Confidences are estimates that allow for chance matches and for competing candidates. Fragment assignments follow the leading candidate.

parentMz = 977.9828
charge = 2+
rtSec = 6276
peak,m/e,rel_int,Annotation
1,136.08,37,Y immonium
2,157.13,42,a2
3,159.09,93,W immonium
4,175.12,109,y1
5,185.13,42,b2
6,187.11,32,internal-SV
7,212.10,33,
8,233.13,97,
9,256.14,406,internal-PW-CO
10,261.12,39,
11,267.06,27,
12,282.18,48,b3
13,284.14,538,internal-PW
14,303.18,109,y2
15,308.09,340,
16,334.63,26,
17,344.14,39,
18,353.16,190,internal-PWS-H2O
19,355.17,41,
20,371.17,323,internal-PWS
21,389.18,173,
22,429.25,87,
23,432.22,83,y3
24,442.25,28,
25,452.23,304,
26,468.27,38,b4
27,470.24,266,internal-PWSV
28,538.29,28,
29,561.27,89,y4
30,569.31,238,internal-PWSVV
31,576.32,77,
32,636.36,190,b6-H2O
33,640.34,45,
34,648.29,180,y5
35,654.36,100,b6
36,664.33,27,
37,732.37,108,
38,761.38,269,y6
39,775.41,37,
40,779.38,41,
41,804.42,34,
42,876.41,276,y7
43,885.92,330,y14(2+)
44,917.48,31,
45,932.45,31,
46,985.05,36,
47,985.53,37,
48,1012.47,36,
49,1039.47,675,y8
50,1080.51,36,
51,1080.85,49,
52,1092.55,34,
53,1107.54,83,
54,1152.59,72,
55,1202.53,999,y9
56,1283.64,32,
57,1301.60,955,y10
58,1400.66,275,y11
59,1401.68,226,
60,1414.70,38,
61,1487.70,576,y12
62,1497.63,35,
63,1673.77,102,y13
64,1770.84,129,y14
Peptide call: ALPWSVVYYDLSEEQR [0.99]
Calculated mass: 1953.9472 Da; Matched intensity: 76%; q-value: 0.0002; Observed mass: 1953.951 Da

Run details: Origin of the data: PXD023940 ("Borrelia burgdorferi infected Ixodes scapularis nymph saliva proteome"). Conditions of this sample: organism: Ixodes scapularis; material: saliva. Protein cleavage by trypsin. The instrument in this experiment was Q Exactive.